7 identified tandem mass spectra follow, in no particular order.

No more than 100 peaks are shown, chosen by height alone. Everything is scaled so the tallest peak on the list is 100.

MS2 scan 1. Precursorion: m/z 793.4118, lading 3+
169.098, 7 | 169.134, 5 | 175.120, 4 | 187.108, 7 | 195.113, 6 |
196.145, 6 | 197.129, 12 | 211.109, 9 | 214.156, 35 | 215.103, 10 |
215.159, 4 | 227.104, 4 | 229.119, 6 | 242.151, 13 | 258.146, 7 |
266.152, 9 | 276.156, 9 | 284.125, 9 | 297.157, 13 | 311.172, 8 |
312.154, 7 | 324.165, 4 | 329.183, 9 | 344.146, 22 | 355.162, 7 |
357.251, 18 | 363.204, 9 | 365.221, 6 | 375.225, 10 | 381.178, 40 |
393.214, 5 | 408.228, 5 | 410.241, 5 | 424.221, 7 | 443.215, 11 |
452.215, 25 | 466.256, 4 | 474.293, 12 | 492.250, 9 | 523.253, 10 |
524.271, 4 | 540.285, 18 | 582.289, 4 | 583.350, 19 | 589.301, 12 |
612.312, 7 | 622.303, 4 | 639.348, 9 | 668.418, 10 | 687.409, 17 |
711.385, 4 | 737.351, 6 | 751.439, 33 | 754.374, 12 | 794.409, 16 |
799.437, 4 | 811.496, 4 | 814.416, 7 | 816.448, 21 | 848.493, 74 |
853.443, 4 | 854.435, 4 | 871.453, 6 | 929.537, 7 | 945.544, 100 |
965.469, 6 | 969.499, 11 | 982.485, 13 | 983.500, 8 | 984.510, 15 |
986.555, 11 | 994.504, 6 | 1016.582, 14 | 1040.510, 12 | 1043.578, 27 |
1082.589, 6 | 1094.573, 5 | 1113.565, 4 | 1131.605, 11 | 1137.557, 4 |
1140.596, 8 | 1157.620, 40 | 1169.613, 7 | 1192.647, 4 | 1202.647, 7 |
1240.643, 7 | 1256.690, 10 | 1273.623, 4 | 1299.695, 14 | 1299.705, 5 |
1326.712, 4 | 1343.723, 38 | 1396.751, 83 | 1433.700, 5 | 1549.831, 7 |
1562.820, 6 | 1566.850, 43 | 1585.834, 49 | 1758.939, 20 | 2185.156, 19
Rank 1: (ac)-SVDVDKPAQPPADAPPPAPEPIK
Match probability: 0.99
Calculated monoisotopic mass: 2377.2165 Da
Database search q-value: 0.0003
Protein's organism: Streptomyces rimosus
Stretches of unproven order: S1-V2, D5-A8, P17-A18, P19-E20, P21-K23
Interpreted peaks: y3 357.251, y5 583.350, y7 751.439, y8 848.493, y9 945.544, y10 1016.582, y11 1131.605, y12 1202.647, y13 1299.695, y14 1396.751, b2 229.119, b3 344.146, b4 443.215, b8 854.435, b9 982.485, b14 1433.700, b16++ 814.416, b2-H2O 211.109, b9-NH3 965.469, int PPA 266.152, int PAD 284.125, int PAQ 297.157, int PADA 355.162, int APPP 363.204, int PPAD 381.178, int PPADA 452.215, int PPAPE 492.250, int PPPAPE 589.301

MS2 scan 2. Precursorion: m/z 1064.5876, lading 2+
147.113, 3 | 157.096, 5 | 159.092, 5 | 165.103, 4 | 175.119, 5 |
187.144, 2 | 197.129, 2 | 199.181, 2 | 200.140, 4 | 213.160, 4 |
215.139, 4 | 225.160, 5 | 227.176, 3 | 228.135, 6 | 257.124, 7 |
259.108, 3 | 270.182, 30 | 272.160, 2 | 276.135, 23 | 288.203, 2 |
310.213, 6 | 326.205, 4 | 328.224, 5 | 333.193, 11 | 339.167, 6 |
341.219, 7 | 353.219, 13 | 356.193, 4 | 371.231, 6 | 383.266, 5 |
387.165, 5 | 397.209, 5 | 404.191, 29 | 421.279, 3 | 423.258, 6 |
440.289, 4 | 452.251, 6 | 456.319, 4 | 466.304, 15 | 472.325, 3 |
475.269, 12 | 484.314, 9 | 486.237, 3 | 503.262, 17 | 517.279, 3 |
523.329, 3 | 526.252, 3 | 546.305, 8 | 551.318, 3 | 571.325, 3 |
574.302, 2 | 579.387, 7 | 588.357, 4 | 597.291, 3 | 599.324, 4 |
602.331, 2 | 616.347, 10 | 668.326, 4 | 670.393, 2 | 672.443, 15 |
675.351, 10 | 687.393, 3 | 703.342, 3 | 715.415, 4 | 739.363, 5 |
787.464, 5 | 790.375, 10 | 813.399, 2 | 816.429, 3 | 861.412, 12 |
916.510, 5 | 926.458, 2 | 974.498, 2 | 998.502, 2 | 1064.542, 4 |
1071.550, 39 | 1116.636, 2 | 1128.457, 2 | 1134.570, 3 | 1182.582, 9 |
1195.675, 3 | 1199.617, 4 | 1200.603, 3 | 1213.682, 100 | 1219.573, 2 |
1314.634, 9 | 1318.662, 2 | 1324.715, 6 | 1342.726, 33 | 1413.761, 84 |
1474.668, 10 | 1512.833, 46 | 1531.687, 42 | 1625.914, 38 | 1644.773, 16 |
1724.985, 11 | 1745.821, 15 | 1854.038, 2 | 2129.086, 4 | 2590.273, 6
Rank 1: FQQVLVAEPTVEDTVAILR
Match probability: 0.99
Calculated monoisotopic mass: 2127.1576 Da
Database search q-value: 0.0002
Protein's organism: Streptomyces rimosus
Stretches of unproven order: F1-Q2, T10-V11, T14-V15, A16-I17
Interpreted peaks: y1 175.119, y2 288.203, y4 472.325, y6 672.443, y7 787.464, y8 916.510, y10 1116.636, y11 1213.682, y12 1342.726, y13 1413.761, y14 1512.833, y15 1625.914, y16 1724.985, b2 276.135, b3 404.191, b4 503.262, b5 616.347, b6 715.415, y11-H2O 1195.675, y12-H2O 1324.715, b2-NH3 259.108, b3-NH3 387.165, b4-NH3 486.237, b5-NH3 599.324, a4 475.269, int IL-CO 199.181, int QV-CO 200.140, int VL 213.160, int IL 227.176, int QV 228.135, int QQ 257.124, int TVA 272.160, int QVL 341.219, int QQV 356.193, int VLVA 383.266, int VAEP 397.209, int QVLV 440.289

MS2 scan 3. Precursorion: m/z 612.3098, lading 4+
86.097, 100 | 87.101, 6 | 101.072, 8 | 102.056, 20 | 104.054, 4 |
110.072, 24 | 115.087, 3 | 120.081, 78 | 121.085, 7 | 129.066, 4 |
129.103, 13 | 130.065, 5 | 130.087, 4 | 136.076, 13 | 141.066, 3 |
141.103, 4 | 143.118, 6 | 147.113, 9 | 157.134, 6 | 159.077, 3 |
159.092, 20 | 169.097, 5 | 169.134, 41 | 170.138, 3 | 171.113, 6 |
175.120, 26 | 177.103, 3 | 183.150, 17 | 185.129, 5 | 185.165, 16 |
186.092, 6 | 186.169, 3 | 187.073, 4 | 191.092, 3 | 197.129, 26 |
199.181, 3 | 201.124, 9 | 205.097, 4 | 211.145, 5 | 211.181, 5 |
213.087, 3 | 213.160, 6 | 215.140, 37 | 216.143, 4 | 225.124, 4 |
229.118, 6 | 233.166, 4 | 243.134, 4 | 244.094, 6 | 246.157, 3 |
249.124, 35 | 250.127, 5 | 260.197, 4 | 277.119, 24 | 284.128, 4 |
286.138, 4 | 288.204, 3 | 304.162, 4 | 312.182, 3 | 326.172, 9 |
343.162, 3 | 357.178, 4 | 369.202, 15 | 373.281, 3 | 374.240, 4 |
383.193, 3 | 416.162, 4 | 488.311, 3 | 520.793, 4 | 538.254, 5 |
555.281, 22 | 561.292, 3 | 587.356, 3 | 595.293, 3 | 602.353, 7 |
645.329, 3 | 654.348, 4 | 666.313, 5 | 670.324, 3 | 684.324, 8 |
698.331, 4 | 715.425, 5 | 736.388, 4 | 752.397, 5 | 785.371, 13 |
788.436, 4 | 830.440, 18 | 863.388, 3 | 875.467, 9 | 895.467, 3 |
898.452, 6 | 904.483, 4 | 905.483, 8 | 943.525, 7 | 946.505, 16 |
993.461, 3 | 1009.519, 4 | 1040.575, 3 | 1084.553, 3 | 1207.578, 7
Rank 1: ELPVEGVQFHPESVLTEWGHR
Match probability: 0.90
Calculated monoisotopic mass: 2445.2077 Da
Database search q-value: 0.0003
Protein's organism: Streptomyces rimosus
Stretches of unproven order: E1-L2, P3-E12, S13-V14
Interpreted peaks: y1 175.120, y2 312.182, y3 369.202, y4 555.281, y5 684.324, y6 785.371, y7 898.452, y9 1084.553, b2 243.134, y4-NH3 538.254, y5-H2O 666.313, b2-H2O 225.124, a1 102.056, a2 215.140, int EG-CO 159.077, int PV-CO 169.134, int LP-CO 183.150, int VL-CO 185.165, int EG 187.073, int PV 197.129, int VE-CO 201.124, int LP 211.145, int VL 213.160, int VE 229.118, int VEG 286.138, int PVE 326.172, int PVEG 383.193, immonium L/I 86.097, immonium Q 101.072, immonium H 110.072, immonium F 120.081, immonium W 159.092, immonium L/I 13C 87.101, immonium F 13C 121.085, int PV-CO 13C 170.138, int VL-CO 13C 186.169, a2 13C 216.143

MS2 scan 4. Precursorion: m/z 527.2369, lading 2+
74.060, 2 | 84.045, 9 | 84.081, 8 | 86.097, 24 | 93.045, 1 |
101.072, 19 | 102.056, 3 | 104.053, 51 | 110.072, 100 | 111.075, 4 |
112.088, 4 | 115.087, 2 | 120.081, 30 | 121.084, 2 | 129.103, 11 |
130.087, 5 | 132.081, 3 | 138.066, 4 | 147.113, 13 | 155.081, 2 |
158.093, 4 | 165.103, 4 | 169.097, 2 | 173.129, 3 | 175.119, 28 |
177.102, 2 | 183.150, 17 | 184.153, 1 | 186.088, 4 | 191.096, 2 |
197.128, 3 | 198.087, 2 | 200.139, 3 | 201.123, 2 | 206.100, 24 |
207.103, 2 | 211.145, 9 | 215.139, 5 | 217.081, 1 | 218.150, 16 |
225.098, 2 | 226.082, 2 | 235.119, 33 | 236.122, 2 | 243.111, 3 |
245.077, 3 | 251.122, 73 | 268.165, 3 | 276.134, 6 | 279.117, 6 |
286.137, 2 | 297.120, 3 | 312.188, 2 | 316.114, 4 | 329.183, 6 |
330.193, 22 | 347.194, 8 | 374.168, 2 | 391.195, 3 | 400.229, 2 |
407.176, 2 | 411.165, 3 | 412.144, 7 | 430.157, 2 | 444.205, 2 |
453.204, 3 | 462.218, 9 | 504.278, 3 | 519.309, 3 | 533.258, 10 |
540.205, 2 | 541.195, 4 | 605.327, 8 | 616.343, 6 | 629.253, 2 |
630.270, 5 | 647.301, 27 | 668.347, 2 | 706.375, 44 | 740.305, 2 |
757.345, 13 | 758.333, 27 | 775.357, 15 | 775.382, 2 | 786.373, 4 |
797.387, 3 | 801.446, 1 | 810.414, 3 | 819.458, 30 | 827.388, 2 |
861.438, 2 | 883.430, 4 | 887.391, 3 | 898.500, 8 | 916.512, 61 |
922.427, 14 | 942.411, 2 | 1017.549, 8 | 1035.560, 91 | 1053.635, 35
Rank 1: MFQNADEAK
Match probability: 0.99
Calculated monoisotopic mass: 1052.4597 Da
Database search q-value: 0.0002
Protein's organism: Streptomyces rimosus
Stretches of unproven order: none
Interpreted peaks: y1 147.113, y2 218.150, y3 347.194, y4 462.218, y5 533.258, y6 647.301, y7 775.357, y8 922.427, b2 279.117, b3 407.176, y1-H2O 129.103, y1-NH3 130.087, y2-H2O 200.139, y2-NH3 201.123, y3-H2O 329.183, y4-H2O 444.205, y6-NH3 630.270, y7-H2O 757.345, y7-NH3 758.333, y8-NH3++ 453.204, a2 251.122, int ADE 316.114, int NADE 430.157, immonium E-H2O 84.045, immonium K-NH3 84.081, immonium Q 101.072, immonium E 102.056, immonium M 104.053, immonium F 120.081, immonium F 13C 121.084

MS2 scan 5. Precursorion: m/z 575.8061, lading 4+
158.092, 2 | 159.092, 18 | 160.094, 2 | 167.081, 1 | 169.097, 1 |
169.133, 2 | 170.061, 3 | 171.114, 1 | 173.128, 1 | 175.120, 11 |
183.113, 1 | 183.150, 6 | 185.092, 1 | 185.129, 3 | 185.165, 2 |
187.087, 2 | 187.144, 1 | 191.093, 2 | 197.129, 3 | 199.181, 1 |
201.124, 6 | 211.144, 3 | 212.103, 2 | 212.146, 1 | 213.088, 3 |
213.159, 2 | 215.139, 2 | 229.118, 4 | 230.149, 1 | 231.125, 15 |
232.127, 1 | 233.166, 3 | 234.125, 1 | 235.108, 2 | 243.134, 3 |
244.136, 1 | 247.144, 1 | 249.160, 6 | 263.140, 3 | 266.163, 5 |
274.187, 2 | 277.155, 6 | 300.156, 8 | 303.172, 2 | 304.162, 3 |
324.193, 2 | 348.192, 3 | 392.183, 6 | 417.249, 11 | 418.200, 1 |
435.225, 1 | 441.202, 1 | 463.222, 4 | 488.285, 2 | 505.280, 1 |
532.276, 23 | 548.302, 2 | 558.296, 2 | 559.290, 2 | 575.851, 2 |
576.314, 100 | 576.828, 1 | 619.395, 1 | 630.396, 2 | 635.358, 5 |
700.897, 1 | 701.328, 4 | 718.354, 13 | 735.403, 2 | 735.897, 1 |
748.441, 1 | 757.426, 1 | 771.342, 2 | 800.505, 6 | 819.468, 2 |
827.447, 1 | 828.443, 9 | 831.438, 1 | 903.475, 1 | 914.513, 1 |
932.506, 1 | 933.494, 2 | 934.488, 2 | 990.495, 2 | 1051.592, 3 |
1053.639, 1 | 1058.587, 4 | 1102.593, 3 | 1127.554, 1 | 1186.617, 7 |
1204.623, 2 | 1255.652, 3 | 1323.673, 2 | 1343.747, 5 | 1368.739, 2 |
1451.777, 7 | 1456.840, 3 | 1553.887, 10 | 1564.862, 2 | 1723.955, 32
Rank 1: KHPDLDIIEHGLTLWDLER
Match probability: 0.99
Calculated monoisotopic mass: 2299.1961 Da
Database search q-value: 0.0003
Protein's organism: Streptomyces rimosus
Stretches of unproven order: K1-H2, P3-H10
Interpreted peaks: y1 175.120, y2 304.162, y3 417.249, y4 532.276, y5 718.354, y6 831.438, y9 1102.593, b2 266.163, b11 1255.652, b12 1368.739, b13++ 735.403, y1-NH3 158.092, y5-NH3 701.328, y15-NH3++ 903.475, b8-H2O 914.513, b13-H2O 1451.777, b14-H2O 1564.862, b16-H2O++ 933.494, int PDLD 441.202, immonium W 159.092, immonium W 13C 160.094

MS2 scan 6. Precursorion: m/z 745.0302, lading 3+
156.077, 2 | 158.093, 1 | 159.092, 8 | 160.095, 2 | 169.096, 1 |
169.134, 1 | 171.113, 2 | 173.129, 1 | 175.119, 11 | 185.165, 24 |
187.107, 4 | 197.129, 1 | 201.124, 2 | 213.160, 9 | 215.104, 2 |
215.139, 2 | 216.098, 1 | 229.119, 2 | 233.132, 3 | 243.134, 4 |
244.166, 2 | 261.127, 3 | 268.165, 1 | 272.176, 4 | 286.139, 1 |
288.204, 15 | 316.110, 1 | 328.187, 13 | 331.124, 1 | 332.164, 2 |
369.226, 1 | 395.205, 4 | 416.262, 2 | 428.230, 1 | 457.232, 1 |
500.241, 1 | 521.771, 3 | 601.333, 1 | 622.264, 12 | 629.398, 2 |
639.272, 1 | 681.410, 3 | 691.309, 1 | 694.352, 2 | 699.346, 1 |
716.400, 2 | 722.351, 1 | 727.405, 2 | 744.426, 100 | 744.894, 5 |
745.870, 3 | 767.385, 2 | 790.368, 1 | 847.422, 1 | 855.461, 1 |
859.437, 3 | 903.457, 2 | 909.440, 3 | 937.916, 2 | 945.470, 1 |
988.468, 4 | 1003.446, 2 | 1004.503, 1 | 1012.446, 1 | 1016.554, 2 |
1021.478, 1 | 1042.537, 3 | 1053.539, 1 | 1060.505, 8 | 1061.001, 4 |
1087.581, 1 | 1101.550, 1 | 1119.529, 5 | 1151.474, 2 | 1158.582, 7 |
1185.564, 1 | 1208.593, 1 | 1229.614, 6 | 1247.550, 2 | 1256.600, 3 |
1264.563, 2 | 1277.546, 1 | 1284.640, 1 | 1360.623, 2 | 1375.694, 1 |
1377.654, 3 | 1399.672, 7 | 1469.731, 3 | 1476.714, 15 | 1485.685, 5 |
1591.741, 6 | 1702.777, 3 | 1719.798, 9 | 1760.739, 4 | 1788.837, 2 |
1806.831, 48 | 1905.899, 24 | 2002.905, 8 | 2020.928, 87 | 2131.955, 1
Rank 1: LVDVSQDVIIREEDC(cam)GTER
Match probability: 0.99
Calculated monoisotopic mass: 2232.0692 Da
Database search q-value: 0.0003
Protein's organism: Streptomyces rimosus
Stretches of unproven order: R11-D14, C15-E18
Interpreted peaks: y1 175.119, y5 622.264, y9 1151.474, y10 1264.563, y11 1377.654, y12 1476.714, y13 1591.741, y14 1719.798, y15 1806.831, y16 1905.899, y17 2020.928, y18++ 1060.505, b2 213.160, b3 328.187, y1-NH3 158.093, y11-NH3 1360.623, y14-NH3 1702.777, y15-H2O 1788.837, y17-H2O 2002.905, b18-NH3++ 1021.478, a2 185.165, int VS-H2O 169.096, int VS 187.107, int VD 215.104, int SQ 216.098, int SQD 331.124, y18++ 13C 1061.001

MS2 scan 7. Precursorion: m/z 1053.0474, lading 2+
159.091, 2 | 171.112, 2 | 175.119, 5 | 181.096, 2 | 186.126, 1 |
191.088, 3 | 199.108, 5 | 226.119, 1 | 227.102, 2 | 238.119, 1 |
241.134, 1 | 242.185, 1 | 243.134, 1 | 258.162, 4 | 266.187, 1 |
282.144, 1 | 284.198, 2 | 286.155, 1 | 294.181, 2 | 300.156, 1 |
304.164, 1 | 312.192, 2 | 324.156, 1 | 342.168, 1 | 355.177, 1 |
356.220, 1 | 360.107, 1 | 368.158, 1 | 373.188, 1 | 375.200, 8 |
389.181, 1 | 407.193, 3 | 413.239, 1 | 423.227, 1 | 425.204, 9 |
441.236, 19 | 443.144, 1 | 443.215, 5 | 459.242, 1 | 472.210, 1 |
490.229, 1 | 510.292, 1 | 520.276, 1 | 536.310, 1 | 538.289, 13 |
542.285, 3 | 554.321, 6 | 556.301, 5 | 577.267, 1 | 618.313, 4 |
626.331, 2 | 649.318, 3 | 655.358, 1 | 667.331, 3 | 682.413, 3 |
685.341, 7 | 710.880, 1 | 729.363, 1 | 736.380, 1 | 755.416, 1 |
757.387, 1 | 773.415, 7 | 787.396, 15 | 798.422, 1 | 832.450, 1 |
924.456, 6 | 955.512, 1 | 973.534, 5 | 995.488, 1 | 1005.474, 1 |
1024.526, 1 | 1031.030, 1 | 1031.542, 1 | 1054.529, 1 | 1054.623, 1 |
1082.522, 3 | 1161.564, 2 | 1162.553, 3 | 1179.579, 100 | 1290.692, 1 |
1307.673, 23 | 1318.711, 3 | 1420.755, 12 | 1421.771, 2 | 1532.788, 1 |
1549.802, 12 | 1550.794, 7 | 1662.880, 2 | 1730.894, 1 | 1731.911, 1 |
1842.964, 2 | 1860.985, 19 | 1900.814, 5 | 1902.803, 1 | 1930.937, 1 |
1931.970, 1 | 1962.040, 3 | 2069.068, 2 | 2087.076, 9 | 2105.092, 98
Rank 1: (ac)-TTPTIELKPSAHPLSDAER
Match probability: 0.99
Calculated monoisotopic mass: 2104.0800 Da
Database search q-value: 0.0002
Protein's organism: Streptomyces rimosus
Stretches of unproven order: P13-S15
Interpreted peaks: y1 175.119, y2 304.164, y3 375.200, y4 490.229, y7 787.396, y8 924.456, y9 995.488, y10 1082.522, y11 1179.579, y12 1307.673, y13 1420.755, y13++ 710.880, y14 1549.802, y15 1662.880, y17 1860.985, y18 1962.040, b3 342.168, b4 443.215, b5 556.301, b6 685.341, b7 798.422, b12 1318.711, b16 1730.894, y2-H2O 286.155, y11-H2O 1161.564, y11-NH3 1162.553, y14-NH3 1532.788, y17-H2O 1842.964, b2-H2O 227.102, b3-H2O 324.156, b4-H2O 425.204, b5-H2O 538.289, b6-H2O 667.331, prec 2105.092, int TP-CO 171.112, int TP-H2O 181.096, int TP 199.108, int LK 242.185, int IE 243.134, int TPT-H2O 282.144, int PTI-H2O 294.181, int TPT 300.156, int PTI 312.192, int IEL 356.220, int TPTI 413.239, int PTIE 441.236, int PTIEL 554.321, int PTIELK 682.413, y13 13C 1421.771, y14 13C 1550.794, b16 13C 1731.911

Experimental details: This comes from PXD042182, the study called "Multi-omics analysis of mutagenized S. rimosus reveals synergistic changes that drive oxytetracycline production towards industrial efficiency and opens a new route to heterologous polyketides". The sample was prepared from Streptomyces rimosus subsp. rimosus. The protein sample was treated with trypsin for digestion. Measurements were performed with Q Exactive HF as the instrument. Where isotope peaks gave a fragment's charge, it was converted to its singly charged m/z.